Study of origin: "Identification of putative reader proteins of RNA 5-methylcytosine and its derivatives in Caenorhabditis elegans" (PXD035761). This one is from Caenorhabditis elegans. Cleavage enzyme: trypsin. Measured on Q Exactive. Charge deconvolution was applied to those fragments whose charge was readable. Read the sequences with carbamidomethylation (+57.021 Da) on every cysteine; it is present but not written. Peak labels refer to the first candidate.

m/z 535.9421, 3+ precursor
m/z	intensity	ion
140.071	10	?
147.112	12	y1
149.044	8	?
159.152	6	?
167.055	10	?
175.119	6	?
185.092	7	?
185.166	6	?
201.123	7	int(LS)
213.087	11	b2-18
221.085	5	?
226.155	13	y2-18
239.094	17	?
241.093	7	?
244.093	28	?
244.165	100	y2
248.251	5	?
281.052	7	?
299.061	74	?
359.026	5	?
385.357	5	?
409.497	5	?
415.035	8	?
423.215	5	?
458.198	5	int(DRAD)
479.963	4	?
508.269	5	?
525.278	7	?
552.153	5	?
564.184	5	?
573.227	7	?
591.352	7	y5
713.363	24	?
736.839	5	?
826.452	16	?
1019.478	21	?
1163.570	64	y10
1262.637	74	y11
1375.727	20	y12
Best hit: ETLVDRADDLSFPK
P(correct): 90%
PTMs: none
Elemental formula: C70H112N18O25
Bond coverage: 6 of 13
Source protein: Pyruvate carboxylase 1 (pyc-1, O17732)
Residues: 925-938
Protein's organism: Caenorhabditis elegans
Measured neutral mass: 1604.804 Da
Residues the ladder does not order: E1-T2, D5-D9, L10-F12